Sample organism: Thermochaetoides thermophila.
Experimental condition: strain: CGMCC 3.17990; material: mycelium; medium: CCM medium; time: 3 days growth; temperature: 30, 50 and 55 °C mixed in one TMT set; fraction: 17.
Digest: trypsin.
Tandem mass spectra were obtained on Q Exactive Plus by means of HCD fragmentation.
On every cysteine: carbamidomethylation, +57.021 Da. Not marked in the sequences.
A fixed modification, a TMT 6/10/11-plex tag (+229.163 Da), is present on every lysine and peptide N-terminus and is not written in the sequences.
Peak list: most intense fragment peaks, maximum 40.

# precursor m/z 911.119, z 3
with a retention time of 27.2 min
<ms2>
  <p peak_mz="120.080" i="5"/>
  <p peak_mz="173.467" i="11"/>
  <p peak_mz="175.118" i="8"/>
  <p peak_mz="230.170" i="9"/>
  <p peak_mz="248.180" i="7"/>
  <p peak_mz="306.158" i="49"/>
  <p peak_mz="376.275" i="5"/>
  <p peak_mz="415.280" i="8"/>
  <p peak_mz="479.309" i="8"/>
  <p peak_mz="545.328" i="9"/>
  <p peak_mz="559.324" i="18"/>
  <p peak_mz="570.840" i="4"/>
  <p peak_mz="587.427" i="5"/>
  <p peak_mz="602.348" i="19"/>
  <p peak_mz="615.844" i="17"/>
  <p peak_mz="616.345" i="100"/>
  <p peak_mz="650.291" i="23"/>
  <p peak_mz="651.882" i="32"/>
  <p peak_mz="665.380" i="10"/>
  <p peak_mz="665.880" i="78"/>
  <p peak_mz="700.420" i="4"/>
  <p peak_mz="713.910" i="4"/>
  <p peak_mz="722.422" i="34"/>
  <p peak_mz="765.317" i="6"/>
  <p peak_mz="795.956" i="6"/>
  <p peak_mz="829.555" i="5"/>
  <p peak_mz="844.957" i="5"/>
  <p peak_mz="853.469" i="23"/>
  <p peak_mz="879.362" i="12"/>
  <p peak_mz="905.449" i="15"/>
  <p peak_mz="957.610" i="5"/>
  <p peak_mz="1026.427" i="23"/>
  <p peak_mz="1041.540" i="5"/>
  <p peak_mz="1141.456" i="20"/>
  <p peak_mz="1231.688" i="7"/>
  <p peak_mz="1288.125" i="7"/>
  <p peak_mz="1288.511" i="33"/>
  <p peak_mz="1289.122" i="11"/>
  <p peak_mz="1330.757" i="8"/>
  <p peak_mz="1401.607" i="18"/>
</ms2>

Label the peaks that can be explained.
y1: 175.118
y2: 306.158
y6: 650.291
y7: 765.317
y8: 879.362
y9: 1026.427
y10: 1141.456
y12: 1401.607
b1: 587.427
b3: 829.555
b3^2: 415.280
b4: 957.610
b4^2: 479.309
b5^2: 559.324
b6: 1231.688
b6^2: 616.345
b7: 1330.757
b7^2: 665.880
b8^2: 722.422
b9^2: 795.956
b10^2: 853.469
b13^2: 1041.540
b8-NH3^2: 713.910
b10-NH3^2: 844.957
parent-NH3^3: 905.449
immonium F: 120.080
tag ion: 230.170

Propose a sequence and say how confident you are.
KIEQCNVIFDFNDASADMR (confident)

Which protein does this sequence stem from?
Serine/threonine-protein phosphatase 2A 56 kDa regulatory subunit (CTHT_0061290, G0SF98, Chaetomium thermophilum), residues 213 to 231.

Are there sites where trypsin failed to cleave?
Missed after K1; count 1.

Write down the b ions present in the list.
b1, b3, b4, b5, b6, b7, b8, b9, b10 and b13.

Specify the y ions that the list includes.
y1, y2, y6, y7, y8, y9, y10 and y12.